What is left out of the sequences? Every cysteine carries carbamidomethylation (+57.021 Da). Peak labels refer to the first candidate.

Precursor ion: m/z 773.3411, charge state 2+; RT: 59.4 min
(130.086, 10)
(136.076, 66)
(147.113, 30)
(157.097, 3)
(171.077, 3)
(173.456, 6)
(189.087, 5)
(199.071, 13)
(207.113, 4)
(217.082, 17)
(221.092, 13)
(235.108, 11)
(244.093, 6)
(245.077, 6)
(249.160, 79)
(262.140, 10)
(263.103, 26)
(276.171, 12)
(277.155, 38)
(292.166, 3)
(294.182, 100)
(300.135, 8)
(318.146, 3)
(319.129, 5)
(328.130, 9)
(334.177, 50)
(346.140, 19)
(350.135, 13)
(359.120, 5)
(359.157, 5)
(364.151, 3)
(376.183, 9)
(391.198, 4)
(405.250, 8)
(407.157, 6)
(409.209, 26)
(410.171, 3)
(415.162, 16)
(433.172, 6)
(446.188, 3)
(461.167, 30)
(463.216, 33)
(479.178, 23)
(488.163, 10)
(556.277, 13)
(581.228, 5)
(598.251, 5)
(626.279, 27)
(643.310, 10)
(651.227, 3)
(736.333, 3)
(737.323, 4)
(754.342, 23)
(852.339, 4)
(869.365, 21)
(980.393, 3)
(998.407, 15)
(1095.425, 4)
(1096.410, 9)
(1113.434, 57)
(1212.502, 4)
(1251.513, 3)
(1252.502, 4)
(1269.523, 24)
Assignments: y1+ +K 147.113, y2+ +D 262.140, y3+ +N 376.183, y4+ +S 463.216, y5+ +Y 626.279, y7+ +NE 869.365, y8+ +E 998.407, y9+ +N[Deamidated] 1113.434, y10+ +V 1212.502, y11+ +G 1269.523, b2+ +LY 277.155, b3+ +G 334.177, y1-NH3+ 130.086, y3-NH3+ 359.157, y4-NH3+ 446.188, y7-NH3+ 852.339, y8-H2O+ 980.393, y9-H2O+ 1095.425, y9-NH3+ 1096.410, y11-H2O+ 1251.513, y11-NH3+ 1252.502, a2+ 249.160, internal GV 157.097, internal N[Deamidated]E-CO 217.082, internal YG 221.092, internal EN 244.093, internal N[Deamidated]E 245.077, internal N[Deamidated]EN 359.120, internal NEY 407.157, internal N[Deamidated]ENE 488.163, imm(Y) 136.076
Proposed peptides:
  LYGVN[Deamidated]ENEYSNDK 0.99
Calculated mass: 1544.6631 Da
Share of listed intensity explained: 57%
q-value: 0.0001
From protein: Fructose-bisphosphate aldolase class 1 (fda, Q8RGH3)
Species: Fusobacterium nucleatum
Precursor neutral mass: 1544.668 Da

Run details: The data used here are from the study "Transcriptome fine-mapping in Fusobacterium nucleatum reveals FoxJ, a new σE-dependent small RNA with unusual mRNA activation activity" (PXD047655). Sample species: Fusobacterium nucleatum subsp. nucleatum ATCC 23726. Recorded for this sample: strain: ATCC 23726; material: cells; genome: NZ_CP028109.1. Proteins were digested with trypsin. These are HCD spectra acquired on Orbitrap Fusion.